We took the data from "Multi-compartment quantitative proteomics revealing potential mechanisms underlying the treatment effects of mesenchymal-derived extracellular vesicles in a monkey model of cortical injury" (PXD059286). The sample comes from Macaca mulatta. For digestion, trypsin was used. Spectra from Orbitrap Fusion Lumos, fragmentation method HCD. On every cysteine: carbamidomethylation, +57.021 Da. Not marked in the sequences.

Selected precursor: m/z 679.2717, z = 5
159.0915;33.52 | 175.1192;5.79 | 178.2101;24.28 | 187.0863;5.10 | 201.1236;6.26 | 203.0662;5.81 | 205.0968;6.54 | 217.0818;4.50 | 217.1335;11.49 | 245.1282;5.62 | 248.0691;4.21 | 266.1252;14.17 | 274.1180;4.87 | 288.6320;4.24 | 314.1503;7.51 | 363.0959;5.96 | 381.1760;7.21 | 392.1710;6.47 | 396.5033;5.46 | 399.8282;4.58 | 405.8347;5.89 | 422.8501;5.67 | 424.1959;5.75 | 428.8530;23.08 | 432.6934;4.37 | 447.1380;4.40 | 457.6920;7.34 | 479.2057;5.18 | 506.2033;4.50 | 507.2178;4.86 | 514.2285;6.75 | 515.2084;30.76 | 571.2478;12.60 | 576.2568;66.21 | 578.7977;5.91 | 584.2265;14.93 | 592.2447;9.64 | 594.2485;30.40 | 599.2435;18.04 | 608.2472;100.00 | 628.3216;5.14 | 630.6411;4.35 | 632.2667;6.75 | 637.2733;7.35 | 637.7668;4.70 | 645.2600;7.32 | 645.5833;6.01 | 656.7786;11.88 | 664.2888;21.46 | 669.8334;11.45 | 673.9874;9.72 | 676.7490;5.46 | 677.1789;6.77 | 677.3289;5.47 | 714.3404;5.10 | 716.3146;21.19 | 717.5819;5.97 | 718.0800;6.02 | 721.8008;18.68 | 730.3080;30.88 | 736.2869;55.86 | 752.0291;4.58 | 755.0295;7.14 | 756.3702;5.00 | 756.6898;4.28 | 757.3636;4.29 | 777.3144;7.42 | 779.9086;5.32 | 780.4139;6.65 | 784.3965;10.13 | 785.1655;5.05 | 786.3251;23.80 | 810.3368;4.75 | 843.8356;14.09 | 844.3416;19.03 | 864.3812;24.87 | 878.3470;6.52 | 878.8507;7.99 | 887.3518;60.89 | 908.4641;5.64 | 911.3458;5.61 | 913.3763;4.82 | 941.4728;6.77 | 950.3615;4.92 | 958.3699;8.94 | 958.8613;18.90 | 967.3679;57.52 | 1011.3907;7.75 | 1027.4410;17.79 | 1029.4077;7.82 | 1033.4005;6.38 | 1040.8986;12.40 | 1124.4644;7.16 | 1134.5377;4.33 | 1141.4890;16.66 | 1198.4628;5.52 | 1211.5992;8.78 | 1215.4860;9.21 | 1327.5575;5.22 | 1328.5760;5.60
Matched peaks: y1 at 175.12, y3 at 392.17, y4 at 479.21, y5 at 576.26, y5(2+) at 288.63, y6 at 736.29, y7 at 864.38, y7(2+) at 432.69, y8 at 1027.44, y8(2+) at 514.23, y9 at 1141.49, y9(2+) at 571.25, y10 at 1327.56, y10(2+) at 664.29, y11(2+) at 721.80, y12(2+) at 786.33, y13(2+) at 843.84, y14(2+) at 887.35, y15(2+) at 967.37, y16(2+) at 1040.90, b2 at 266.13, b4 at 424.20, b5 at 584.23, b8(2+) at 457.69, b9 at 1029.41, b9(2+) at 515.21, b10 at 1215.49, b10(2+) at 608.25, b10(3+) at 405.83, b11(2+) at 656.78, b12(2+) at 730.31, b15(2+) at 911.35, y9-NH3 at 1124.46, y12-H2O(2+) at 777.31, y14-H2O(2+) at 878.35, y15-H2O(2+) at 958.37, y15-NH3(2+) at 958.86, b9-H2O at 1011.39, b9-H2O(2+) at 506.20, b10-NH3 at 1198.46, b10-H2O(2+) at 599.24, internal DS at 203.07, internal PF-CO at 217.13, internal PF at 245.13, internal CS at 248.07, internal CSD at 363.10, internal SDED at 447.14, imm. W at 159.09, y13(2+) 13C at 844.34, y14-H2O(2+) 13C at 878.85
Best match: HQSACKDSDWPFCSDEDWNYKCPSGCR
How sure: 99%
Modifications: only the fixed ones | Chemical formula: C141H198N42O49S4 | Theoretical neutral mass: 3391.3176 Da | Cleavages seen: 21 of 26 | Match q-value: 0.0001 | Measured neutral mass: 3391.322 Da | Order not shown by the fragments: H1-Q2, S3-A4, K6-S8, G25-C26